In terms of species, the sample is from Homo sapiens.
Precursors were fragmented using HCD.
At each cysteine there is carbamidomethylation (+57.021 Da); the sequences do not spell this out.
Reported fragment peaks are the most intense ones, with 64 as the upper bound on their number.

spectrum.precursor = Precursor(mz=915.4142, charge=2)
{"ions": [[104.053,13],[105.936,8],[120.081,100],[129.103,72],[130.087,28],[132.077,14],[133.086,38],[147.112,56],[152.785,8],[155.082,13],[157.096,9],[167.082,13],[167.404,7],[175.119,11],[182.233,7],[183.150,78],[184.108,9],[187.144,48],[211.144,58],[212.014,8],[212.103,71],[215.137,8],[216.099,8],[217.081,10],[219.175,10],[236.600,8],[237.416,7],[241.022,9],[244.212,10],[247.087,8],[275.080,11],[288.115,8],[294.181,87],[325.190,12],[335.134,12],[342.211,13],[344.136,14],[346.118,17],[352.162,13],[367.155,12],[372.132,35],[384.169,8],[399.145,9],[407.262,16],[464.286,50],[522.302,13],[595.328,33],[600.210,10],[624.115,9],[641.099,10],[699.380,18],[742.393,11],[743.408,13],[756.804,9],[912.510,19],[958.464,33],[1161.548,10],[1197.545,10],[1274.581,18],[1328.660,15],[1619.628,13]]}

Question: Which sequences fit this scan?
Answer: LPNCANSDTDFMGLFK [99%]

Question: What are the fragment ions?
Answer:
mz,ion
147.112,y(1)
294.181,y(2)
407.262,y(3)
464.286,y(4)
595.328,y(5)
742.393,y(6)
958.464,y(8)
1274.581,y(11)
211.144,b(2)
325.190,b(3)
129.103,y(1)-H2O
130.087,y(1)-NH3
183.150,a(2)
184.108,int(PN-CO)
212.103,int(PN)
217.081,int(DT)
247.087,int(NC-CO)
275.080,int(NC)
346.118,int(NCA)
372.132,int(PNC)
104.053,immonium M
120.081,immonium F

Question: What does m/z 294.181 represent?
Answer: mz=294.181; ion=y(2); description=the last 2 residues (FK), charge 1+

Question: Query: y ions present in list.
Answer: y1, y2, y3, y4, y5, y6, y8 and y11.

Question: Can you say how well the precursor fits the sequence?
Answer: Since the calculated m/z is 915.4135, the error works out to +0.8 ppm.